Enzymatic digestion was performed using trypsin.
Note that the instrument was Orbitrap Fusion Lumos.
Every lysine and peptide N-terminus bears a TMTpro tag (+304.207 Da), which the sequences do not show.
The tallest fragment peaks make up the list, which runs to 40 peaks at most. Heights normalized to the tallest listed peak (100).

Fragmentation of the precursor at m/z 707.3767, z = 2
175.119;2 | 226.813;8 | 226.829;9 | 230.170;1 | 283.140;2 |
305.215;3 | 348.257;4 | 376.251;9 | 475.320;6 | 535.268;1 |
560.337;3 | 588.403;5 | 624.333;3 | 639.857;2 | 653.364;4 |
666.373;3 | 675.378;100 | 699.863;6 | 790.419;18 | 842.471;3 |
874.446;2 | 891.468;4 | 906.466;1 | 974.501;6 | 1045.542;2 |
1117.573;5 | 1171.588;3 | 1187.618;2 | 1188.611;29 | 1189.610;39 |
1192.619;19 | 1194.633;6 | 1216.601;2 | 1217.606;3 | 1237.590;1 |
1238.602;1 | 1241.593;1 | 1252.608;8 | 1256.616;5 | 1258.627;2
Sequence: AM(ox)TPANYIGR
Confidence: fairly confident
Precursor mass error: -1.3 ppm
Backbone bonds with an ion: 5 of 9
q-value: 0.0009
Neutral mass: 1412.739 Da
Order taken from the database: P4-N6, Y7-G9
Identified fragments: 675.378 -> prec-CH4SO++; 790.419 -> y7; 376.251 -> b1; 974.501 -> y9-CH4SO; 348.257 -> a1; 891.468 -> y8; 560.337 -> b3-CH4SO; 842.471 -> b6-CH4SO; 624.333 -> b3; 305.215 -> intact tag; 874.446 -> y8-NH3; 175.119 -> y1; 906.466 -> b6